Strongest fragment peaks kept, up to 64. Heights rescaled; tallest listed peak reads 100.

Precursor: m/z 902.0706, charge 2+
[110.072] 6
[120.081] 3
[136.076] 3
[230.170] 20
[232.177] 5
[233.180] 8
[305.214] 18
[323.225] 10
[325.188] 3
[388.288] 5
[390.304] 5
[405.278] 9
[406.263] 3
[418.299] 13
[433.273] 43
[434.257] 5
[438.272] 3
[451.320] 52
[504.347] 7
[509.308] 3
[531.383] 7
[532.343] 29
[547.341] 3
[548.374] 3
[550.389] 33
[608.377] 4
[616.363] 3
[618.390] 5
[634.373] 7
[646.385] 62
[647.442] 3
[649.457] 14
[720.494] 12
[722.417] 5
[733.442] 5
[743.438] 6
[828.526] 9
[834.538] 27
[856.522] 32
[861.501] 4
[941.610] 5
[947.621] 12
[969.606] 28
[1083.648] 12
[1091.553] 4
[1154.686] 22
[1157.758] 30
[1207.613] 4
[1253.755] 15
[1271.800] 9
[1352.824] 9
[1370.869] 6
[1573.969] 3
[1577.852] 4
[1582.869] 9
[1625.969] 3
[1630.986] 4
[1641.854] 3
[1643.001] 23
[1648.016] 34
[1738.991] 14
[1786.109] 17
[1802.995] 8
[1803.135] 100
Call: [TMTpro]-QVNPLINAVVK[TMTpro], 0.99
Elemental formula: C70[13C]14H145N17[15N]4O21
Calculated monoisotopic mass: 1802.1275 Da
Precursor mass error: -0.5 ppm
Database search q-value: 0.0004
Source protein: Fatty-acid amide hydrolase 2 (FAAH2, A0A9F2KU64)
Position in protein: 23-33
Species: Python bivittatus
Precursor neutral mass: 1802.127 Da
Stretches of unproven order: none
Ion assignments:
1803.135  prec
646.385  b3
451.320  y1
433.273  b1
550.389  y2
856.522  b5
1157.758  y8
532.343  b2
969.606  b6
834.538  y5
1154.686  b8
305.214  cleaved tag
1253.755  b9
649.457  y3
947.621  y6
1083.648  b7
720.494  y4
1352.824  b10
1271.800  y9
405.278  a1
828.526  a5
504.347  a2
743.438  b4
1370.869  y10
618.390  a3
941.610  a6
608.377  internal PLINAV
438.272  internal NPLI
325.188  internal NPL
509.308  internal PLINA

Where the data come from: Taxonomy: Python bivittatus. Recorded for this sample: material: heart ventricle tissue; mixed: pooled feeding timepoints (TMT multiplex). Cleaved with trypsin. Measured on Q Exactive HF-X. Fragments with a clear isotope pattern were recalculated as singly charged ions.